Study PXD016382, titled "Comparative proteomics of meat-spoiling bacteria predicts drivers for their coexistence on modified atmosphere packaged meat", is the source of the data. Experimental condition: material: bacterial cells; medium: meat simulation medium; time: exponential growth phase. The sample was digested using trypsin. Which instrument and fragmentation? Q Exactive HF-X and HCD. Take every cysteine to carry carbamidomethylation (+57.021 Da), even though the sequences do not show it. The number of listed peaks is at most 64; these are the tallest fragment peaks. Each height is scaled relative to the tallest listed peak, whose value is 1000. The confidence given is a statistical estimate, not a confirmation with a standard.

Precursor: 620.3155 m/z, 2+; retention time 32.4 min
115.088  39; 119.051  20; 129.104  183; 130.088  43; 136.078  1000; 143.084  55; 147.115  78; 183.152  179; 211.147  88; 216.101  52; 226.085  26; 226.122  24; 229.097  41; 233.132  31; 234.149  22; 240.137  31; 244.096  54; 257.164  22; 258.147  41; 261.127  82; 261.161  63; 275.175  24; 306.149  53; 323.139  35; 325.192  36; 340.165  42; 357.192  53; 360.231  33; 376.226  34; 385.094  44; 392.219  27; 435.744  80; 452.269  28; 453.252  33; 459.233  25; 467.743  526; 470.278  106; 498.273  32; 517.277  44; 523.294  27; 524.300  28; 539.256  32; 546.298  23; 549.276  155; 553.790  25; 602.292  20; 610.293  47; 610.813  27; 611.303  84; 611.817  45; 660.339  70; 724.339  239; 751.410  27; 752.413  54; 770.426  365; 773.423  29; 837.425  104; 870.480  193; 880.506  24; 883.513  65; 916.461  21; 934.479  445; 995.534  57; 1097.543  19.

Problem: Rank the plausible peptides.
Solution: AAYPINAM(+15.99)GTSK
Certainty: 99%
Also possible: none found

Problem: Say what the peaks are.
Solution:
m/z 147.115: y1 +K
m/z 234.149: y2 +S
m/z 392.219: y4 +GT
m/z 539.256: y5 +M(+15.99)
m/z 610.293: y6 +A
m/z 724.339: y7 +N
m/z 837.425: y8 +I
m/z 934.479: y9 +P
m/z 467.743: y9++
m/z 1097.543: y10 +Y
m/z 549.276: y10++
m/z 143.084: b2 +AA
m/z 306.149: b3 +Y
m/z 129.104: y1-H2O
m/z 130.088: y1-NH3
m/z 546.298: y6-CH4SO
m/z 660.339: y7-CH4SO
m/z 773.423: y8-CH4SO
m/z 870.480: y9-CH4SO
m/z 916.461: y9-H2O
m/z 435.744: y9-CH4SO++
m/z 459.233: y9-NH3++
m/z 517.277: y10-CH4SO++
m/z 498.273: b5-H2O
m/z 115.088: a2
m/z 611.303: precursor-H2O++
m/z 183.152: internal PI-CO
m/z 211.147: internal PI
m/z 233.132: internal YP-CO
m/z 261.127: internal YP
m/z 325.192: internal PIN
m/z 136.078: immonium Y
Likely interfering peptide: NNKIPQLQER/2 at m/z 620.35, with b2 229.097, b3 357.192, b4 470.278, y6 770.426, y7 883.513